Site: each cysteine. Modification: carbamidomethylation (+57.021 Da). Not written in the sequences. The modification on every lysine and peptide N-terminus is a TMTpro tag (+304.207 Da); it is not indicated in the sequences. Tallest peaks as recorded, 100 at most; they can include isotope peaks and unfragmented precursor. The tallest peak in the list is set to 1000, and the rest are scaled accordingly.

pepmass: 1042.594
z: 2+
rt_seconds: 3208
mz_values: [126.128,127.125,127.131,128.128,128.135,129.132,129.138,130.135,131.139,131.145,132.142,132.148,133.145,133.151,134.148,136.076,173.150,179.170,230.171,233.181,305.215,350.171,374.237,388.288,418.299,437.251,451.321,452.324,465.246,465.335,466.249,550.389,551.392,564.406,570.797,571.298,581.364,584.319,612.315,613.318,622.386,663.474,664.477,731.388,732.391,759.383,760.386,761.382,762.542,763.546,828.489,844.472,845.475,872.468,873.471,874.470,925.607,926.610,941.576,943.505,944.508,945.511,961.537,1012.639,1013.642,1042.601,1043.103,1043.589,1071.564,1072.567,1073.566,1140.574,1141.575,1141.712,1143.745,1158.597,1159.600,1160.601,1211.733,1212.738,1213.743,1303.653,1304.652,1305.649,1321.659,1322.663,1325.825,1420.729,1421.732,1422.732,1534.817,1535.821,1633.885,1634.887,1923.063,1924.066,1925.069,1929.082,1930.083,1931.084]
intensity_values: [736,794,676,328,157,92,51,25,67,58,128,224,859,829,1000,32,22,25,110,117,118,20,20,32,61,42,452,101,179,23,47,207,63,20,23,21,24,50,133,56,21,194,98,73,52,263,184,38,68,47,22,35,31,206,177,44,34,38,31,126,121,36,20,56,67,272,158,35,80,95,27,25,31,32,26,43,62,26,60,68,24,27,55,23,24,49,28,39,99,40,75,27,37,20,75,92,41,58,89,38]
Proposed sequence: CFFIAQSYVLVK via the M+1 peak
Certainty: 90%
Mods: only the fixed ones | Bonds covered: 11 of 11 | Protein: Signal recognition particle subunit SRP68 (SRP68, Q9UHB9) | Species: Homo sapiens | Neutral mass: 2083.173 Da (M+1 peak) | Stretches of unproven order: none
Assigned peaks: 126.128 -> reporter, 127.125 -> reporter, 127.131 -> reporter, 128.128 -> reporter, 128.135 -> reporter, 129.132 -> reporter, 129.138 -> reporter, 130.135 -> reporter, 131.139 -> reporter, 131.145 -> reporter, 132.142 -> reporter, 132.148 -> reporter, 133.145 -> reporter, 133.151 -> reporter, 134.148 -> reporter, 136.076 -> Imm-Y, 305.215 -> whole tag, 350.171 -> int(SYV), 437.251 -> a1, 451.321 -> y1, 452.324 -> y1 isotope, 465.246 -> b1, 466.249 -> b1 isotope, 550.389 -> y2, 551.392 -> y2 isotope, 584.319 -> a2, 612.315 -> b2, 613.318 -> b2 isotope, 663.474 -> y3, 664.477 -> y3 isotope, 731.388 -> a3, 732.391 -> a3 isotope, 759.383 -> b3, 760.386 -> b3 isotope, 762.542 -> y4, 763.546 -> y4 isotope, 844.472 -> a4, 845.475 -> a4 isotope, 872.468 -> b4, 873.471 -> b4 isotope, 874.470 -> b4 2nd isotope, 925.607 -> y5, 926.610 -> y5 isotope, 943.505 -> b5, 944.508 -> b5 isotope, 945.511 -> b5 2nd isotope, 1012.639 -> y6, 1013.642 -> y6 isotope, 1071.564 -> b6, 1072.567 -> b6 isotope, 1073.566 -> b6 2nd isotope, 1141.575 -> b7-NH3, 1158.597 -> b7, 1159.600 -> b7 isotope, 1160.601 -> b7 2nd isotope, 1211.733 -> y8, 1212.738 -> y8 isotope, 1213.743 -> y8 2nd isotope, 1303.653 -> b8-H2O, 1304.652 -> b8-H2O isotope, 1305.649 -> b8-H2O 2nd isotope, 1321.659 -> b8, 1322.663 -> b8 isotope, 1420.729 -> b9, 1421.732 -> b9 isotope, 1422.732 -> b9 2nd isotope

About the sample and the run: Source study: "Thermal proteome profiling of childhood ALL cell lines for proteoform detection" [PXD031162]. Sample: Homo sapiens. Experimental condition: material: cells; health: childhood B cell precursor acute lymphoblastic leukemia; extract: soluble protein after heat treatment; fraction: 56. enzyme=trypsin. Peptides were fragmented with HCD and the spectra were recorded on Q Exactive HF.